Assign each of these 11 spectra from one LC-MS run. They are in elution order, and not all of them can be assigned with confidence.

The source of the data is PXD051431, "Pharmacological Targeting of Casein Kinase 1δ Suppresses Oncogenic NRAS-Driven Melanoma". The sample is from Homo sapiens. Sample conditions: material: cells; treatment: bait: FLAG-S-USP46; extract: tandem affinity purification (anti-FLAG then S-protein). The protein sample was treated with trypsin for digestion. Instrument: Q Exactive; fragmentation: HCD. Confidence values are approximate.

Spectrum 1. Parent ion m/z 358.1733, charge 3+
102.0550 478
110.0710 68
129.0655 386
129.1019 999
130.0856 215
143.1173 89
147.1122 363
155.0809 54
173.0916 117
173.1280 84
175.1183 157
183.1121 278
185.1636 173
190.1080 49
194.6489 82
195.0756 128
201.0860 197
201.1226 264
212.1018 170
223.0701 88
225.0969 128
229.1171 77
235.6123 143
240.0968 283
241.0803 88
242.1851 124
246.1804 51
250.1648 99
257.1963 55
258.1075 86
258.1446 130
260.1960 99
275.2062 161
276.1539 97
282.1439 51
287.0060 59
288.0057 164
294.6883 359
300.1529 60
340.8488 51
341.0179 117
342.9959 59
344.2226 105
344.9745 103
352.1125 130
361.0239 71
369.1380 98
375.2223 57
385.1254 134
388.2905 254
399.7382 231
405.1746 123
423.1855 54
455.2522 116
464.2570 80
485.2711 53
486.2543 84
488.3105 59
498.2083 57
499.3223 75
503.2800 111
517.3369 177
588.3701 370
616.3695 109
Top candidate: SHC(cam)IAEVEK (90%)
Monoisotopic mass: 1071.5019 Da
What each peak is: 102.0550 = immonium E | 110.0710 = immonium H | 129.1019 = y(1)-H2O | 130.0856 = y(1)-NH3 | 147.1122 = y(1) | 225.0969 = b(2) | 258.1446 = y(2)-H2O | 276.1539 = y(2) | 375.2223 = y(3) | 385.1254 = b(3) | 486.2543 = y(4)-H2O | 498.2083 = b(4)

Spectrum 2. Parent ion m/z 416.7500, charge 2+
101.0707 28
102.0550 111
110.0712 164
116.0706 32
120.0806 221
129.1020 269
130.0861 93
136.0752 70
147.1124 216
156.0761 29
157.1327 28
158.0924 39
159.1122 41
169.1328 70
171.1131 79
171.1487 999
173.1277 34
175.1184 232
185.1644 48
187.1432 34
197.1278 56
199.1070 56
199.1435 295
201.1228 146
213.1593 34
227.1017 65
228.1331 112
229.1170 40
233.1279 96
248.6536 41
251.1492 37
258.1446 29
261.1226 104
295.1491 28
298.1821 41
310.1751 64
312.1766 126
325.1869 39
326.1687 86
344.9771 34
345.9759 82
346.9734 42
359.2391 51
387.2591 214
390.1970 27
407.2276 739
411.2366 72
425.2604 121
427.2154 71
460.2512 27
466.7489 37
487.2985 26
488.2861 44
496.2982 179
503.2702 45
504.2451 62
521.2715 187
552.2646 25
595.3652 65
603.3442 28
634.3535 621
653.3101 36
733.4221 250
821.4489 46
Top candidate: VVINPYK (99%)
Monoisotopic mass: 831.4854 Da
What each peak is: 129.1020 = y(1)-H2O | 130.0861 = y(1)-NH3 | 136.0752 = immonium Y | 147.1124 = y(1) | 171.1487 = a(2) | 185.1644 = VI-CO internal | 199.1435 = b(2) | 213.1593 = VI internal | 228.1331 = IN internal | 233.1279 = PY-CO internal | 261.1226 = PY internal | 310.1751 = y(2) | 325.1869 = INP internal | 390.1970 = y(3)-NH3 | 407.2276 = y(3) | 504.2451 = y(4)-NH3 | 521.2715 = y(4) | 634.3535 = y(5) | 733.4221 = y(6)

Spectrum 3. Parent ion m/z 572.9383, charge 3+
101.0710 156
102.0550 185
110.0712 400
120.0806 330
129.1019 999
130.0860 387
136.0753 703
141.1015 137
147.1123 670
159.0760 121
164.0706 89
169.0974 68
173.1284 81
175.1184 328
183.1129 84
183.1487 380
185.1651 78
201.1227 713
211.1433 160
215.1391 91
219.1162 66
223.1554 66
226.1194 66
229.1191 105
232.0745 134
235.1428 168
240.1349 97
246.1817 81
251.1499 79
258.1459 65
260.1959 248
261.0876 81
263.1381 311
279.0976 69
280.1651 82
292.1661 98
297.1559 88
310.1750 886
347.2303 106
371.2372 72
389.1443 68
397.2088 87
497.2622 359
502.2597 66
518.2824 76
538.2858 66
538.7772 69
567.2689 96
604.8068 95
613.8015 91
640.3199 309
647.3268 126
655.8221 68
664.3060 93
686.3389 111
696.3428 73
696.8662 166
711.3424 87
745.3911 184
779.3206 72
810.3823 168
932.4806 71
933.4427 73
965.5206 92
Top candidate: (fo)-YSQKEDKYEEEIK (80%); or YS(fo)QKEDKYEEEIK (5%)
The peaks do not settle the modification site.
Organism: Homo sapiens
What each peak is (top candidate): 101.0710 = immonium Q | 102.0550 = immonium E | 129.1019 = y(1)-H2O | 130.0860 = y(1)-NH3 | 136.0753 = immonium Y | 147.1123 = y(1) | 164.0706 = a(1) | 260.1959 = y(2) | 261.0876 = b(2)-H2O | 279.0976 = b(2) | 389.1443 = b(3)-H2O | 518.2824 = y(4) | 567.2689 = prec-NH3^3+ | 647.3268 = y(5) | 655.8221 = y(10)^2+ | 664.3060 = b(5) | 711.3424 = y(11)-NH3^2+ | 779.3206 = b(6) | 810.3823 = y(6)

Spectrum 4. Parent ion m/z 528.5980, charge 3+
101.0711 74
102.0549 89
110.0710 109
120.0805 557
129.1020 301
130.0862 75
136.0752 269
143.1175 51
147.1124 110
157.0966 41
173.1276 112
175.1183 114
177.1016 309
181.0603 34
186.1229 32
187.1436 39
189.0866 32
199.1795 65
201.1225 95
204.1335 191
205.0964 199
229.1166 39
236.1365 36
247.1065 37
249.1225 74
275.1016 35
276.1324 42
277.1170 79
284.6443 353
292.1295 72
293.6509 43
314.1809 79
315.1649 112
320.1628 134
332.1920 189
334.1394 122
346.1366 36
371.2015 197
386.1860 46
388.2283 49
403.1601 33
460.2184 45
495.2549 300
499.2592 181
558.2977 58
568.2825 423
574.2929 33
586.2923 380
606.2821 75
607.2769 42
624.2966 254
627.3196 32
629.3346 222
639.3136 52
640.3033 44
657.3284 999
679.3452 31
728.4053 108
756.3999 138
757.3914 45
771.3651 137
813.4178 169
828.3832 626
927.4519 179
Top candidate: RVDQSAVGFEYQGK (99%)
Monoisotopic mass: 1582.7740 Da | Organism: Homo sapiens
What each peak is: 101.0711 = immonium Q | 102.0549 = immonium E | 120.0805 = b(2)-NH3^2+ | 129.1020 = y(1)-H2O | 130.0862 = y(1)-NH3 | 136.0752 = immonium Y | 147.1124 = y(1) | 157.0966 = VG internal | 177.1016 = b(3)-H2O^2+ | 186.1229 = y(2)-H2O | 204.1335 = y(2) | 205.0964 = GF internal | 249.1225 = FE-CO internal | 277.1170 = FE internal | 284.6443 = b(5)-H2O^2+ | 292.1295 = YQ internal | 293.6509 = b(5)^2+ | 314.1809 = y(3)-H2O | 315.1649 = y(3)-NH3 | 320.1628 = b(6)-H2O^2+ | 332.1920 = y(3) | 334.1394 = GFE internal | 371.2015 = b(3) | 386.1860 = y(6)^2+ | 495.2549 = y(4) | 499.2592 = b(4) | 558.2977 = a(5) | 568.2825 = b(5)-H2O | 586.2923 = b(5) | 606.2821 = y(5)-H2O | 624.2966 = y(5) | 629.3346 = a(6) | 639.3136 = b(6)-H2O | 640.3033 = b(6)-NH3 | 657.3284 = b(6) | 728.4053 = a(7) | 756.3999 = b(7) | 771.3651 = y(6) | 813.4178 = b(8) | 828.3832 = y(7) | 927.4519 = y(8)

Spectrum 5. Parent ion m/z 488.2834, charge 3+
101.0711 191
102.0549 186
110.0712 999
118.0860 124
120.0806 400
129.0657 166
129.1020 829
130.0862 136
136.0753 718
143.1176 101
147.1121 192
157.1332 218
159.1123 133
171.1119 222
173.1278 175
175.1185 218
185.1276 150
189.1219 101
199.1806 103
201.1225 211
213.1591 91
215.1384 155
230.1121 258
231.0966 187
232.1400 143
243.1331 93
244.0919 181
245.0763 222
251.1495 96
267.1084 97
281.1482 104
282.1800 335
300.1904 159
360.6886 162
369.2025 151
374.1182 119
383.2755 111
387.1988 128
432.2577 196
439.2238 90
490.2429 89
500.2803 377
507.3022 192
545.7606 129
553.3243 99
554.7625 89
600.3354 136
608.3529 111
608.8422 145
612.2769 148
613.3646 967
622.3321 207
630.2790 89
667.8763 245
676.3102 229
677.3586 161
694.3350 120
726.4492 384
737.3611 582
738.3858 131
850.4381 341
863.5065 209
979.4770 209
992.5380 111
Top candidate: KTQLEHILLRPD (99%)
Monoisotopic mass: 1461.8304 Da
What each peak is: 101.0711 = immonium Q | 102.0549 = immonium E | 110.0712 = immonium H | 231.0966 = y(2) | 360.6886 = b(6)-NH3^2+ | 369.2025 = b(6)^2+ | 383.2755 = LLR internal | 387.1988 = y(3) | 432.2577 = y(7)^2+ | 500.2803 = y(4) | 553.3243 = y(9)^2+ | 600.3354 = b(5) | 608.3529 = b(10)-NH3^2+ | 608.8422 = y(10)-NH3^2+ | 613.3646 = y(5) | 667.8763 = y(11)^2+ | 726.4492 = y(6) | 863.5065 = y(7) | 992.5380 = y(8)

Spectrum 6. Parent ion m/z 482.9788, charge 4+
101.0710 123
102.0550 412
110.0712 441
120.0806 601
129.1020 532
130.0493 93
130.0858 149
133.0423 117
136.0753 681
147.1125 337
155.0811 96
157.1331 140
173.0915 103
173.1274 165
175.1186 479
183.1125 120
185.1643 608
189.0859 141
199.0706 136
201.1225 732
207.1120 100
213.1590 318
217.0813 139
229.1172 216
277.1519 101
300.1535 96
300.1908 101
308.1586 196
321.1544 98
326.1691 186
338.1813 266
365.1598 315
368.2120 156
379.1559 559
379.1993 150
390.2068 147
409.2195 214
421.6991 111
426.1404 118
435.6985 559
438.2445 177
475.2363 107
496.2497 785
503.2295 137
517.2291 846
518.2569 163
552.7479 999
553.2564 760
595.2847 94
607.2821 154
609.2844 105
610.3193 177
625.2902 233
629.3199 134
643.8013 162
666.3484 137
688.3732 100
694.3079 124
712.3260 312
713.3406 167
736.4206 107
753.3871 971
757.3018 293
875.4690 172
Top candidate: (fo)-HEMPPHIYAISESAYR (85%)
Monoisotopic mass: 1927.8887 Da | Organism: Homo sapiens
What each peak is: 102.0550 = immonium E | 110.0712 = immonium H | 136.0753 = immonium Y | 173.1274 = IS-CO internal | 175.1186 = y(1) | 183.1125 = IS-H2O internal | 189.0859 = SE-CO internal | 199.0706 = SE-H2O internal | 201.1225 = IS internal | 217.0813 = SE internal | 277.1519 = IY internal | 321.1544 = y(2)-NH3 | 338.1813 = y(2) | 379.1559 = b(6)^2+ | 409.2195 = y(3) | 426.1404 = b(3) | 435.6985 = b(7)^2+ | 496.2497 = y(4) | 517.2291 = b(8)^2+ | 552.7479 = b(9)^2+ | 607.2821 = y(5)-H2O | 609.2844 = b(10)^2+ | 625.2902 = y(5) | 643.8013 = b(11)-H2O^2+ | 694.3079 = y(6)-H2O | 712.3260 = y(6) | 757.3018 = b(6)

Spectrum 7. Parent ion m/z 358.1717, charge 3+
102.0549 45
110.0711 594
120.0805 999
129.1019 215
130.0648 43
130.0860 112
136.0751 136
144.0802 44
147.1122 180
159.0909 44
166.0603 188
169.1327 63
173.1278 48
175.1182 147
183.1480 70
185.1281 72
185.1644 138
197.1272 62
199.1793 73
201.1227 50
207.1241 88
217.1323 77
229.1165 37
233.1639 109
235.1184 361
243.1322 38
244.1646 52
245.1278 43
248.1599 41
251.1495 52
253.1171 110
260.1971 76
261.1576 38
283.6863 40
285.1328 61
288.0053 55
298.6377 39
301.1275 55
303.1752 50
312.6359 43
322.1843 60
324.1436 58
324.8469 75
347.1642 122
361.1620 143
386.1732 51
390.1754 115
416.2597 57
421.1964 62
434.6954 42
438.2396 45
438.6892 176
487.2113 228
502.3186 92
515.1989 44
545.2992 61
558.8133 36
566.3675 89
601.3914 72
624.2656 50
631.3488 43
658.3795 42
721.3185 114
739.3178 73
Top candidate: VPHWYHFS (65%)
What each peak is: 110.0711 = immonium H | 120.0805 = immonium F | 136.0751 = immonium Y | 159.0909 = immonium W | 169.1327 = a(2) | 197.1272 = b(2) | 207.1241 = PH-CO internal | 235.1184 = PH internal | 253.1171 = y(2) | 285.1328 = HF internal | 301.1275 = YH internal | 324.1436 = HW internal | 390.1754 = y(3) | 421.1964 = PHW internal | 438.6892 = y(6)^2+ | 487.2113 = y(7)^2+ | 624.2656 = HWYH internal | 721.3185 = PHWYH internal | 739.3178 = y(5)

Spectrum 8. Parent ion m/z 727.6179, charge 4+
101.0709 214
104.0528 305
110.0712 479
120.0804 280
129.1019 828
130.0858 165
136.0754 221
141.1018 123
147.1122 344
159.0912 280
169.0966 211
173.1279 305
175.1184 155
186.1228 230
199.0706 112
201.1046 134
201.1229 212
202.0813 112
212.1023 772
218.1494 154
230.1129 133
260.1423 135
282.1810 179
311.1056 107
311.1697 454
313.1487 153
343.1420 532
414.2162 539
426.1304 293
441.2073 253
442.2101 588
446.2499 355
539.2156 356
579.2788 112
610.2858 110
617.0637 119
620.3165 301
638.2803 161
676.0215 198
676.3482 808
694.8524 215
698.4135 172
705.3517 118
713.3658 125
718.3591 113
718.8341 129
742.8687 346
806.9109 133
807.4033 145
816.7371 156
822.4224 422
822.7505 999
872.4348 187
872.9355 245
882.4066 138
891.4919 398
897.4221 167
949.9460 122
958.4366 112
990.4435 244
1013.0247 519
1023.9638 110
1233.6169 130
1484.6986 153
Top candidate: MPNVPNTQPAIMKPTEEHPAYTQIAK via the M+1 peak (80%); or MPNVPN(deam)TQPAIMKPTEEHPAYTQIAK (5%)
Organism: Homo sapiens
What each peak is (top candidate): 101.0709 = immonium Q | 104.0528 = immonium M | 110.0712 = immonium H | 129.1019 = y(1)-H2O | 130.0858 = y(1)-NH3 | 136.0754 = immonium Y | 147.1122 = y(1) | 201.1046 = a(2) | 201.1229 = y(2)-NH3 | 218.1494 = y(2) | 282.1810 = PAI internal | 311.1697 = PNV internal | 313.1487 = PNT internal | 343.1420 = b(3) | 414.2162 = a(4) | 441.2073 = PNTQ internal | 442.2101 = b(4) | 446.2499 = y(8)^2+ | 742.8687 = y(13)^2+ | 806.9109 = y(14)^2+ | 822.4224 = y(22)^3+ | 822.7505 = y(22)^3+ isotope | 872.4348 = y(15)^2+ | 872.9355 = y(15)^2+ isotope | 882.4066 = b(8) | 891.4919 = y(8) | 1013.0247 = y(18)^2+

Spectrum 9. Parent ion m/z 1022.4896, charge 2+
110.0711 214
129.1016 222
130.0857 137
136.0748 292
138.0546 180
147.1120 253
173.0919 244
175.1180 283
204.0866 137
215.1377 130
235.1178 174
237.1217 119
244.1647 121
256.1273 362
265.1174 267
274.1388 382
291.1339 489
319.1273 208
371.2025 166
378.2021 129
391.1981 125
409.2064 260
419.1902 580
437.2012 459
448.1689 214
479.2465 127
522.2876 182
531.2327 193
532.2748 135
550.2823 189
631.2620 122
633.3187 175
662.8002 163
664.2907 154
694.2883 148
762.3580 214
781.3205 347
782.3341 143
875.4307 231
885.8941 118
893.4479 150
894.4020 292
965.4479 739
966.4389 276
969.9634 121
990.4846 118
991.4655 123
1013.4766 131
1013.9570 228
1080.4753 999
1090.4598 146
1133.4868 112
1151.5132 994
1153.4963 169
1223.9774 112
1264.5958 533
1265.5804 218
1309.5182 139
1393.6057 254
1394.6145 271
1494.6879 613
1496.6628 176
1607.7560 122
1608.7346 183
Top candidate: TATYITELAN(deam)ALSYC(cam)HSK (99%)
Monoisotopic mass: 2042.9619 Da | Organism: Homo sapiens
What each peak is: 110.0711 = immonium H | 129.1016 = y(1)-H2O | 130.0857 = y(1)-NH3 | 136.0748 = immonium Y | 147.1120 = y(1) | 173.0919 = b(2) | 215.1377 = IT internal | 237.1217 = TY-CO internal | 256.1273 = b(3)-H2O | 265.1174 = TY internal | 274.1388 = b(3) | 371.2025 = y(3) | 378.2021 = TYI internal | 409.2064 = a(4) | 419.1902 = b(4)-H2O | 437.2012 = b(4) | 479.2465 = TYIT internal | 522.2876 = a(5) | 531.2327 = y(4) | 532.2748 = b(5)-H2O | 550.2823 = b(5) | 633.3187 = b(6)-H2O | 694.2883 = y(5) | 762.3580 = b(7)-H2O | 781.3205 = y(6) | 893.4479 = b(8) | 894.4020 = y(7) | 965.4479 = y(8) | 1013.4766 = prec-H2O^2+ | 1080.4753 = y(9) | 1133.4868 = y(10)-H2O | 1151.5132 = y(10) | 1264.5958 = y(11) | 1494.6879 = y(13) | 1607.7560 = y(14)

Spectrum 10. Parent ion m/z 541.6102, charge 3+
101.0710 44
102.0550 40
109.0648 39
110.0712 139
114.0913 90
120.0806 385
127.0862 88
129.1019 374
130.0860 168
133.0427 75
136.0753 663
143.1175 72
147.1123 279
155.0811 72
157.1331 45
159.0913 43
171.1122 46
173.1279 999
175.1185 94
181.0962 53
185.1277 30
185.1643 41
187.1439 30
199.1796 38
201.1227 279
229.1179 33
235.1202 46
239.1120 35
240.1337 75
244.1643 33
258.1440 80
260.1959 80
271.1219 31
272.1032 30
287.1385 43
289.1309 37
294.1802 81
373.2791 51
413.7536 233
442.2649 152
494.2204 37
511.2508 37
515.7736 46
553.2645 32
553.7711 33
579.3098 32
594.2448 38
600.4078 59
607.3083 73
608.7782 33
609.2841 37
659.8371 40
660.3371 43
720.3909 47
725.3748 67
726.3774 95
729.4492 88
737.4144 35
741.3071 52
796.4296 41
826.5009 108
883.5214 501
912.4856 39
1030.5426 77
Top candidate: (fo)-IYC(cam)KPHFNQLFK (70%)
What each peak is: 101.0710 = immonium Q | 110.0712 = immonium H | 114.0913 = a(1) | 120.0806 = immonium F | 129.1019 = y(1)-H2O | 130.0860 = y(1)-NH3 | 133.0427 = immonium C(cam) | 136.0753 = immonium Y | 147.1123 = y(1) | 287.1385 = b(2)-H2O | 294.1802 = y(2) | 515.7736 = y(8)^2+ | 608.7782 = b(9)^2+ | 609.2841 = b(9)^2+ isotope | 659.8371 = y(10)^2+ | 660.3371 = y(10)^2+ isotope | 796.4296 = y(6) | 1030.5426 = y(8)

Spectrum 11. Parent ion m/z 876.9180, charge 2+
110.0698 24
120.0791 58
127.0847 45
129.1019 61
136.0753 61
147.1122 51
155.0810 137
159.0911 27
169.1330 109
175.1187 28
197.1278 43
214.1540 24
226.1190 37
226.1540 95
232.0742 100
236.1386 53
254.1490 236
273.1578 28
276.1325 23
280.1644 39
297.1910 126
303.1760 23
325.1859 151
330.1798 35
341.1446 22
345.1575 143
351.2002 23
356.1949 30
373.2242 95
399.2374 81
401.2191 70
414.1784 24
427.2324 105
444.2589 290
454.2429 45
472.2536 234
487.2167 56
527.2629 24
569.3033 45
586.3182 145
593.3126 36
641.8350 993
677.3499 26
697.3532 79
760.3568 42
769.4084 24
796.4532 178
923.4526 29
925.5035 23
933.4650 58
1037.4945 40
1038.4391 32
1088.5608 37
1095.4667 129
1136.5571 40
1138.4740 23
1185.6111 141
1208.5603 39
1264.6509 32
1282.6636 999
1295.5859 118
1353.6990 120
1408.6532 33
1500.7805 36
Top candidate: AC(cam)LISLGYDVENDRQ (90%)
Monoisotopic mass: 1751.8148 Da | Organism: Homo sapiens
What each peak is: 136.0753 = immonium Y | 232.0742 = b(2) | 303.1760 = y(2) | 345.1575 = b(3) | 527.2629 = b(5)-H2O | 760.3568 = y(6) | 1038.4391 = y(8) | 1095.4667 = y(9) | 1208.5603 = y(10) | 1295.5859 = y(11) | 1408.6532 = y(12)